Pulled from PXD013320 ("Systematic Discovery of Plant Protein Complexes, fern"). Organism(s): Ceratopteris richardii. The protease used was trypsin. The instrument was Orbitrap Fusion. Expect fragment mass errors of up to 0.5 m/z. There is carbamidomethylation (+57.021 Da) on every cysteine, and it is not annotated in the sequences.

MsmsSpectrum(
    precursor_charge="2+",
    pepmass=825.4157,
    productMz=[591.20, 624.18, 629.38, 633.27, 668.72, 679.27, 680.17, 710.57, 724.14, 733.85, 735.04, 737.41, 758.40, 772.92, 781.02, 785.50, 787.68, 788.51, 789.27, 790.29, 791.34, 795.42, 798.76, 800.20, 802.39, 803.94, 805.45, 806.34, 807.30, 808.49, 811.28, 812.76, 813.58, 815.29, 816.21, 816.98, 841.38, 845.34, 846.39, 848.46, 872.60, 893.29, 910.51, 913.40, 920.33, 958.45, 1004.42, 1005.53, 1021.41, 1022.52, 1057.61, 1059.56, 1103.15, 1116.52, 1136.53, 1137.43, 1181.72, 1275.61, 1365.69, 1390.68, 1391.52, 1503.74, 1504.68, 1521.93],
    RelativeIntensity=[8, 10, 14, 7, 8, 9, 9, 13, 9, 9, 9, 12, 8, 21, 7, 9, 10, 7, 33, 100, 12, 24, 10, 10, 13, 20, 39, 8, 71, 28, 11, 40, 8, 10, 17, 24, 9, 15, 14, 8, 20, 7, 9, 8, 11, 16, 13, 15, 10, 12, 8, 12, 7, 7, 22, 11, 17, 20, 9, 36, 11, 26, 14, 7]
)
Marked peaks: y5 591.20, y7 805.45, y8 920.33, y9 1021.41, y10 1136.53, y11^2+ 633.27, y12 1365.69, y14 1521.93, b6 629.38, b8 845.34, b9 958.45, b10 1059.56, b12 1275.61, b13 1390.68, b14 1503.74, y7 isotope 806.34, y10 isotope 1137.43, b13 isotope 1391.52
Top hit: KGVTQDTDLTTDDLK
Est. probability: 99%
Monoisotopic mass: 1648.8156 Da | Precursor mass error: +0.8 ppm | Bond coverage: 12 of 14 | Protein: Pyruvate, phosphate dikinase (KP509_21G000900, A0A8T2S8S2) | Organism: Ceratopteris richardii | Precursor neutral mass: 1648.817 Da | Order not fixed by the main ion series: G2-V3, T11-D12